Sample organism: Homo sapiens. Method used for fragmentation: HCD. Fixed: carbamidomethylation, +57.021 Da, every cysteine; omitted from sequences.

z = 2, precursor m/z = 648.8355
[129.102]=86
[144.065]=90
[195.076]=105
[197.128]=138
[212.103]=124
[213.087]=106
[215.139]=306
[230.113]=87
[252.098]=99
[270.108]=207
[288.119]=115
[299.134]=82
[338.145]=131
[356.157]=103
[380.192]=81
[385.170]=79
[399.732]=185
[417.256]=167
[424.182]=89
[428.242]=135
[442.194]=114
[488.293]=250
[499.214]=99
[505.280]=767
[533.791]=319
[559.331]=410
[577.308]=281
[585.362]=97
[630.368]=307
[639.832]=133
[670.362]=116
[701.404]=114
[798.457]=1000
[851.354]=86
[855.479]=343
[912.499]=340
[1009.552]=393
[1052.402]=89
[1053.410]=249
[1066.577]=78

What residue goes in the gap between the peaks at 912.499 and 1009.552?
Spacing 97.053 -> proline (P), residue mass 97.053.

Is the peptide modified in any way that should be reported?
Yes - acetylation on the N-terminus.

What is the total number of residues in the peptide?
Number of residues: 15.

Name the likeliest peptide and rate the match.
* (+42.01)-TSGPGGPAAAAGGRK: very strong

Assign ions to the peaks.
798.457 → y9+
505.280 → y12++
559.331 → y6+
1009.552 → y12+
855.479 → y10+
912.499 → y11+
533.791 → y13++
630.368 → y7+
577.308 → y14++
488.293 → y5+
270.108 → b3-H2O+
399.732 → y9++
417.256 → y4+
428.242 → y10++
639.832 → p-H2O++
212.103 → internal-GPG
288.119 → b3+
701.404 → y8+
442.194 → b5+
213.087 → b2-H2O+
499.214 → b6+
144.065 → b1+
424.182 → b5-H2O+
129.102 → y1-H2O+
299.134 → internal-SGPG
380.192 → internal-PGGPA
385.170 → b4+
1066.577 → y13+

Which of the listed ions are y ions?
y4, y5, y6, y7, y8, y9, y10, y11, y12, y13 and y14.

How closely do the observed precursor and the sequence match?
Calculation gives m/z 648.8364, hence an error of -1.4 ppm.

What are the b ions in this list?
b1, b3, b4, b5 and b6.